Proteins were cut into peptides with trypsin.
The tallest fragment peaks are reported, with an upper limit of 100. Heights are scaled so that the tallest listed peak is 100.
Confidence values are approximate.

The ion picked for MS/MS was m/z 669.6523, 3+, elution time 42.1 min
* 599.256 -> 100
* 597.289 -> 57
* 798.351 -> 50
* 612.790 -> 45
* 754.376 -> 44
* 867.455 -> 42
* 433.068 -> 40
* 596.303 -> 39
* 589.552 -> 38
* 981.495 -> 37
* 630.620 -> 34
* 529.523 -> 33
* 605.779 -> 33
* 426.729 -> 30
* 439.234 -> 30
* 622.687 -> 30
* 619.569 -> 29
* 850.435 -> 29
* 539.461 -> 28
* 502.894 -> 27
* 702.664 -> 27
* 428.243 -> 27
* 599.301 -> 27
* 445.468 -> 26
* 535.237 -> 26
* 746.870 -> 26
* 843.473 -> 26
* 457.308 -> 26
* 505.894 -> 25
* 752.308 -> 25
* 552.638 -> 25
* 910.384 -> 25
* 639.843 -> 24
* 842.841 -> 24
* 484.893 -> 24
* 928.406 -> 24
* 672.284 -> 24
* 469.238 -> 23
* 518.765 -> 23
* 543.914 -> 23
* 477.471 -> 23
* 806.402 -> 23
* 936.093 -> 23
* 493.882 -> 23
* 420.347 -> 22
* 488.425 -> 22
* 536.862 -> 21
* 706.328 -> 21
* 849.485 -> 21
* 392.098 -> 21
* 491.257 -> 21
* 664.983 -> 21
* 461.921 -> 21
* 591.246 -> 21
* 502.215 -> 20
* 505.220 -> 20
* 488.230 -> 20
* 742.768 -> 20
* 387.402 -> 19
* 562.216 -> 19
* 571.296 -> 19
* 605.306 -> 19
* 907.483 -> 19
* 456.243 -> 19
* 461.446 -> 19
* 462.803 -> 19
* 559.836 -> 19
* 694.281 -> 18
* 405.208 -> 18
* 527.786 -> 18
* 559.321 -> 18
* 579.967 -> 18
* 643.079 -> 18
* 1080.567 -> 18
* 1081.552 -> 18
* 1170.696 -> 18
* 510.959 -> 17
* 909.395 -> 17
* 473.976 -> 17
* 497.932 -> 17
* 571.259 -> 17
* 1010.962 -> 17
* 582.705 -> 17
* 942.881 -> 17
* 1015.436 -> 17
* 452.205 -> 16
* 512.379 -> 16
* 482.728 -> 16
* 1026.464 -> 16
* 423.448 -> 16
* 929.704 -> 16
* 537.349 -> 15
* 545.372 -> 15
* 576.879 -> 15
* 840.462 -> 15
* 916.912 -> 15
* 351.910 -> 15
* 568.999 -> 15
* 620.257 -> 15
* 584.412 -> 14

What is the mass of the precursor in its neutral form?
From (m/z − 1.00728) × 3 we get 2005.935 Da.

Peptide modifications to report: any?
Yes, the following: carbamidomethylation on C14.

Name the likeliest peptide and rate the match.
- SESIHVTLNVEQAC[Carbamidomethyl]YTR: 0.99

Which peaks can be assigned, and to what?
439.234 = y_3, 599.256 = y_4, 798.351 = y_6, 1026.464 = y_8, 754.376 = b_7, 867.455 = b_8, 981.495 = b_9, 491.257 = b_9^2, 1080.567 = b_10, 605.306 = b_11^2, 916.912 = b_16^2, 909.395 = y_7-18, 910.384 = y_7-17, 505.220 = y_8-17^2, 596.303 = b_11-18^2, 456.243 = int(LNVE)

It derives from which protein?
Unconventional myosin-Ie (MYO1E, Q12965), residues 336 to 352.

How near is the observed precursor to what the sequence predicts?
The calculated m/z equals 669.6582; accordingly, the error equals -8.8 ppm.

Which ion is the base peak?
The identity of the m/z 599.256 peak is y_4: the last 4 residues (CYTR), charge 1+.